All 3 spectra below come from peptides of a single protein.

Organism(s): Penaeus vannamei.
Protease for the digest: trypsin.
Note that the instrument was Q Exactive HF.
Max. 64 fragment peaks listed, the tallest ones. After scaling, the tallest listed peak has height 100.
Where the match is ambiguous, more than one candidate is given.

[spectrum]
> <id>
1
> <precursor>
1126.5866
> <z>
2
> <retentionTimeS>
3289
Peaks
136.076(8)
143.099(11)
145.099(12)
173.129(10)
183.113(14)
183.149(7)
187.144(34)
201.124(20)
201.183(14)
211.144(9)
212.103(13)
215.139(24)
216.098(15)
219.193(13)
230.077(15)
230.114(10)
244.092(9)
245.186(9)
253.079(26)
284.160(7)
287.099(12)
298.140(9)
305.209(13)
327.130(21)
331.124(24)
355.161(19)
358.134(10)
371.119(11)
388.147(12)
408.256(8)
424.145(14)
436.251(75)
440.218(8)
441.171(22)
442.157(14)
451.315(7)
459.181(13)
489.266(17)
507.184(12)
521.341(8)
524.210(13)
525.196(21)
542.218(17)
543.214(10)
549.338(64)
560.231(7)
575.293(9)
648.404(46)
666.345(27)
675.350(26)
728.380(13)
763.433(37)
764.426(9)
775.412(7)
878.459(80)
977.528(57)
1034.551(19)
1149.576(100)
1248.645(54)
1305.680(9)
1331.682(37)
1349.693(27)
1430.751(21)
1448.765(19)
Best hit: [iTRAQ8plex]-MIVDDVGDVTVTNDGATIL (prob. 99%)
Peak labels: 245.186 y2 +IL | 436.251 b1 +[iTRAQ8plex]-M | 549.338 b2 +I | 648.404 b3 +V | 763.433 b4 +D | 878.459 b5 +D | 977.528 b6 +V | 1034.551 b7 +G | 1149.576 b8 +D | 1248.645 b9 +V | 1349.693 b10 +T | 1448.765 b11 +V | 1331.682 b10-18 | 1430.751 b11-18 | 408.256 a1 | 521.341 a2 | 173.129 internal VT-28 | 183.113 internal VT-18 | 187.144 internal TI-28 | 201.124 internal VT | 212.103 internal GAT-18 | 215.139 internal TI | 216.098 internal TN | 230.077 internal ND | 230.114 internal GAT | 244.092 internal DGA | 287.099 internal NDG | 331.124 internal TND | 358.134 internal NDGA | 388.147 internal TNDG

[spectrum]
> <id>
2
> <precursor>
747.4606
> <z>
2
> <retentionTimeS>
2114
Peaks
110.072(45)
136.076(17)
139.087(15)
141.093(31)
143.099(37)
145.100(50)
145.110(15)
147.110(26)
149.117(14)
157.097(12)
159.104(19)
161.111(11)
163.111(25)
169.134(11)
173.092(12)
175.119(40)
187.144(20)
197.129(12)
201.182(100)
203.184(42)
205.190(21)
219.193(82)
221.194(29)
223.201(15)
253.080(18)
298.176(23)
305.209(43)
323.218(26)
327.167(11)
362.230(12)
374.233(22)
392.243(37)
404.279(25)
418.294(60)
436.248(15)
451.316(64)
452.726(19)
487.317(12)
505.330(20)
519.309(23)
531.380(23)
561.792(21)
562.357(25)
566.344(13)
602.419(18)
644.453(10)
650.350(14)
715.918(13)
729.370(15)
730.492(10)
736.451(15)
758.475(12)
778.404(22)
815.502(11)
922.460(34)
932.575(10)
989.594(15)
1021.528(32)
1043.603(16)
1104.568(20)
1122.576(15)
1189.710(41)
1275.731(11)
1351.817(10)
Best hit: [iTRAQ8plex]-SLGPVGLDK[iTRAQ8plex] (prob. 99%)
Peak labels: 451.316 y1 +K[iTRAQ8plex] | 566.344 y2 +D | 736.451 y4 +GL | 932.575 y6 +PV | 989.594 y7 +G | 392.243 b1 +[iTRAQ8plex]-S | 505.330 b2 +L | 562.357 b3 +G | 758.475 b5 +PV | 815.502 b6 +G | 1043.603 b8 +LD | 487.317 b2-18

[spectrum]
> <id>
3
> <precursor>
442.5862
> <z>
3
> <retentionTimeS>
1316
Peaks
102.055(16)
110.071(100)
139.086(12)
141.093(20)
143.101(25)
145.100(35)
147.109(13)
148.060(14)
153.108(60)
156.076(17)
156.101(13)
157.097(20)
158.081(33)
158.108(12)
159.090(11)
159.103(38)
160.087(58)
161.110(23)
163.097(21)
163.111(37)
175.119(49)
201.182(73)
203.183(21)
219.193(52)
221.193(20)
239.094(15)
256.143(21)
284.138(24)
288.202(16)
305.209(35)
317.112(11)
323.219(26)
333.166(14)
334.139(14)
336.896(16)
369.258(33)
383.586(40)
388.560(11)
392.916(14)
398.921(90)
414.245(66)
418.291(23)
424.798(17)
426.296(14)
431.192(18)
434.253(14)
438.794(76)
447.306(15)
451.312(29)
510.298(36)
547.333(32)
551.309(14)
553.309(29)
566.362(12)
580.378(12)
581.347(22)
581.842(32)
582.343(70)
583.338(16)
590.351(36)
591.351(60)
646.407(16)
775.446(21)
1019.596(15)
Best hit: [iTRAQ8plex]-LEVEHPAAR (prob. 99%)
Peak labels: 175.119 y1 +R | 159.103 y3^2 +AA | 414.245 y4 +P | 551.309 y5 +H | 418.291 b1 +[iTRAQ8plex]-L | 547.333 b2 +E | 646.407 b3 +V | 775.446 b4 +E | 102.055 immonium E | 110.071 immonium H

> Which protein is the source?
T-complex protein 1 subunit alpha (C7M84_025548, A0A3R7SYF7).

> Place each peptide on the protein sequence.
SLGPVGLDK (37-45), MIVDDVGDVTVTNDGATIL (46-64), LEVEHPAAR (67-75).

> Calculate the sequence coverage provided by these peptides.
37 of 555 amino acid residues (7%).